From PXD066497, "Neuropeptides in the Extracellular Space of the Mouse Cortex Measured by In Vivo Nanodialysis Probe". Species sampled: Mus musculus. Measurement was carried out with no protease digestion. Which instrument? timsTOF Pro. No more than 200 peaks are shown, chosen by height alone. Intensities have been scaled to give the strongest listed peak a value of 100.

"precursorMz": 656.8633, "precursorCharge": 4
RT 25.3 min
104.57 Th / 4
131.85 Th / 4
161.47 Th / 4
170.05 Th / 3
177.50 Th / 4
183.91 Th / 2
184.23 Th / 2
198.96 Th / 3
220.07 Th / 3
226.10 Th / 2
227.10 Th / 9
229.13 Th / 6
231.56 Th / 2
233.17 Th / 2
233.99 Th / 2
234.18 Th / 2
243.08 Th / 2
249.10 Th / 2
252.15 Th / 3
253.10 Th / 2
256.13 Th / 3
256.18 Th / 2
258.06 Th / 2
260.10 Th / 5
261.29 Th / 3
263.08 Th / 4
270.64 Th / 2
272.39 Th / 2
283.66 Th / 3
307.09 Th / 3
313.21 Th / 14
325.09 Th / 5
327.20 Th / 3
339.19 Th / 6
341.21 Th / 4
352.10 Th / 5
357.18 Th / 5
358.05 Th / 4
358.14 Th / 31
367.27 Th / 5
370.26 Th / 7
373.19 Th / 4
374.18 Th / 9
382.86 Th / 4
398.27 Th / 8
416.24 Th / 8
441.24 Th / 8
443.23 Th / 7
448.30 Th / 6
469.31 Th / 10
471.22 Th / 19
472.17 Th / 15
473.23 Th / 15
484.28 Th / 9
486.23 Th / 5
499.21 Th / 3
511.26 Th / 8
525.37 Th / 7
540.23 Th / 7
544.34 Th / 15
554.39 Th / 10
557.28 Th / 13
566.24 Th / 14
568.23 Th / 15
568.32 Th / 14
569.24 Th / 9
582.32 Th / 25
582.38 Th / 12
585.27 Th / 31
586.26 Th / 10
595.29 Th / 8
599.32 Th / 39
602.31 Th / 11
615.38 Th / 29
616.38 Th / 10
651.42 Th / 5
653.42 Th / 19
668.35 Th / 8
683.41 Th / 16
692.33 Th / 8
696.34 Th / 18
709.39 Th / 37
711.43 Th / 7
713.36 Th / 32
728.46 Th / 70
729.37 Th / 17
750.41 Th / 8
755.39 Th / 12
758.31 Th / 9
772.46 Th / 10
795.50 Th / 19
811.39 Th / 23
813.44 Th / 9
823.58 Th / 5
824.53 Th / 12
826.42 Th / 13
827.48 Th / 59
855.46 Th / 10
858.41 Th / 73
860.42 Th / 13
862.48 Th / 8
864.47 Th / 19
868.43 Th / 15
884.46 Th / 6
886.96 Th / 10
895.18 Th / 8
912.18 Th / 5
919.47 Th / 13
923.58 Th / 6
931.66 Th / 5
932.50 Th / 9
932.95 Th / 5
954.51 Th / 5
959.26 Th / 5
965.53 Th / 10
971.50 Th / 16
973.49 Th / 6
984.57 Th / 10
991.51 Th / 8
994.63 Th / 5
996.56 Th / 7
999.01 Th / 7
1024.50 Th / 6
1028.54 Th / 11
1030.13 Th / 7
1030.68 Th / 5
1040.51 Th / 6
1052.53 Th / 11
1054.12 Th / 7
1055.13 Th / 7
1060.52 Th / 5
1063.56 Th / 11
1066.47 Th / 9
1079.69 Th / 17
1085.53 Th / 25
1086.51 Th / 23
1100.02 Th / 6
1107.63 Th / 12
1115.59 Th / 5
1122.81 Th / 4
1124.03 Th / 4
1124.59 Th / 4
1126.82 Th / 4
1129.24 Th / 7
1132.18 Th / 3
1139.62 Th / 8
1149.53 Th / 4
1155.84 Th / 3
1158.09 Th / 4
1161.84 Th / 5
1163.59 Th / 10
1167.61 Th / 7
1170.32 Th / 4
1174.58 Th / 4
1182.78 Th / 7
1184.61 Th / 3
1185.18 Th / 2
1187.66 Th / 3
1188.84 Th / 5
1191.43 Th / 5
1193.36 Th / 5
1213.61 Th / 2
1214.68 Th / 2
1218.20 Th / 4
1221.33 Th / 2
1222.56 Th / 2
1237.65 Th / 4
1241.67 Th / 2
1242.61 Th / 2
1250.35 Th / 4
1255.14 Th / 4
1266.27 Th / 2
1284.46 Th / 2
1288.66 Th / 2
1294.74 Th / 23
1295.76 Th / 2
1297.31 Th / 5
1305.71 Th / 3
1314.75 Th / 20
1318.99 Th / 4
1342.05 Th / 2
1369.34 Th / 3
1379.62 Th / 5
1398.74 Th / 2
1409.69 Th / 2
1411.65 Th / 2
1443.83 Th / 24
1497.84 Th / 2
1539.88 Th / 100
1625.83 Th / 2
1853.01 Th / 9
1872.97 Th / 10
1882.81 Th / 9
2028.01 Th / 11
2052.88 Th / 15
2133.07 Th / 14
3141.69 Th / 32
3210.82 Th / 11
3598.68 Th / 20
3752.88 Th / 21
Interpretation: MQLKPMEINPEMLNKVLAKLGVAG (0.90)
PTMs: none; Monoisotopic mass: 2623.4264 Da; Precursor mass error: -0.9 ppm; Taxon: Mus musculus; Measured neutral mass: 2623.424 Da
Matched peaks: 243.08 [b2-NH3]; 260.10 [b2]; 341.21 [LGVA internal]; 358.14 [PME internal]; 373.19 [b3]; 398.27 [KLGV internal]; 416.24 [y5]; 471.22 [PMEI internal]; 544.34 [y6]; 585.27 [PMEIN internal]; 615.38 [y7]; 616.38 [y7 13C]; 711.43 [y8-NH3]; 713.36 [PEMLNK internal]; 728.46 [y8]; 729.37 [b6]; 827.48 [y16^2]; 858.41 [b7]; 971.50 [b8]; 1085.53 [b9]; 1182.78 [y12]; 1539.88 [y15]